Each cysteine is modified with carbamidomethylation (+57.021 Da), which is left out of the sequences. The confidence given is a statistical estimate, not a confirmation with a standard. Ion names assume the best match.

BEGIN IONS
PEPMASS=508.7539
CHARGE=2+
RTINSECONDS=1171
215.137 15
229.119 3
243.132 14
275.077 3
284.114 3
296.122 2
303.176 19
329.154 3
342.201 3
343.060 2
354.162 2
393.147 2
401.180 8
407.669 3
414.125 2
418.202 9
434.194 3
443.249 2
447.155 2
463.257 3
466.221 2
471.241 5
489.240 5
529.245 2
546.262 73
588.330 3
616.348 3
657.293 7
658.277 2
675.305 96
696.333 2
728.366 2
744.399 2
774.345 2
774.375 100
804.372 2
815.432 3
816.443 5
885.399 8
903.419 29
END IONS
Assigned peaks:
303.176 y3 +GAR
418.202 y4 +D
489.240 y5 +A
546.262 y6 +G
675.305 y7 +E
774.375 y8 +V
903.419 y9 +E
243.132 b2 +LE
342.201 b3 +V
471.241 b4 +E
401.180 y4-NH3
657.293 y7-H2O
658.277 y7-NH3
329.154 y7-H2O++
885.399 y9-H2O
215.137 a2
443.249 a4
229.119 int EV
Assignment: LEVEGADGAR, probability 99%
Modifications: none
Formula: C41H69N13O17
Theoretical neutral mass: 1015.4934 Da
Error: -0.2 ppm
Source protein: Alpha2 macroglobulin domain-containing extracellular protein (CCNA_03686, A0A0H3CDR9)
Organism: Caulobacter vibrioides
Residues whose order the peaks leave open: G8-R10

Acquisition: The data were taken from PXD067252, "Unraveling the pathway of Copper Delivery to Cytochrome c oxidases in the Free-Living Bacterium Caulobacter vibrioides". The sample was obtained from Caulobacter vibrioides NA1000. Recorded for this sample: strain: NA1000; material: whole cells. Cleaved with trypsin. These spectra were measured on timsTOF Pro.